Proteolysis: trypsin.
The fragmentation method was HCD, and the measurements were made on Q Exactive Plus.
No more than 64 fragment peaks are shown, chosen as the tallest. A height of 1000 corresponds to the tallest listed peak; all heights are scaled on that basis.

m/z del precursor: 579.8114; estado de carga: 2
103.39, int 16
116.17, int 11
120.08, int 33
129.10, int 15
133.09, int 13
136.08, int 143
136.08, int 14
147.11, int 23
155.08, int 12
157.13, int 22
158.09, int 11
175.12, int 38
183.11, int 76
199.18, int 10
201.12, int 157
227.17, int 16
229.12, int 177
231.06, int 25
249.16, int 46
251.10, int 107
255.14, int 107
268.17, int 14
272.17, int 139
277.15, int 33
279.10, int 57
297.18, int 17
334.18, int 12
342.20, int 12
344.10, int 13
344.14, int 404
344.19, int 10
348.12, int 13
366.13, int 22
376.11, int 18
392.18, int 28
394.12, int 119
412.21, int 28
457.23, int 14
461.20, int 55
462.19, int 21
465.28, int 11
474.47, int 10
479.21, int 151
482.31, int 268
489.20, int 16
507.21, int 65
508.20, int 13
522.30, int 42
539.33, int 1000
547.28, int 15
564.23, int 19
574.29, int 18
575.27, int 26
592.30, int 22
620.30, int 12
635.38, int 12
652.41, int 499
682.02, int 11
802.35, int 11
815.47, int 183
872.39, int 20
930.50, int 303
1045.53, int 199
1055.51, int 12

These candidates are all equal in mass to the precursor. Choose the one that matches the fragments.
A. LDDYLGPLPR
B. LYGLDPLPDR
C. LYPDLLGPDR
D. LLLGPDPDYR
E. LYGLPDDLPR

The peptide is LDDYLGPLPR (A). Ion types: b and y; matched: 12 for A, 4 for B, 3 for C, 3 for D and 5 for E.

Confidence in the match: very strong, 99%
Peak identities: imm. Y = 136.08, int GP = 155.08, y1-NH3 = 158.09, y1 = 175.12, a2 = 201.12, b2 = 229.12, int DD = 231.06, int YL-CO = 249.16, int DY-CO = 251.10, y2-NH3 = 255.14, int LGP = 268.17, y2 = 272.17, int YL = 277.15, int DY = 279.10, b3 = 344.14, int DYL = 392.18, int DDY = 394.12, y4-NH3 = 465.28, a4 = 479.21, y4 = 482.31, b4-H2O = 489.20, b4 = 507.21, y5-NH3 = 522.30, y5 = 539.33, a5 = 592.30, b5 = 620.30, y6-NH3 = 635.38, y6 = 652.41, y7 = 815.47, y8 = 930.50, y9 = 1045.53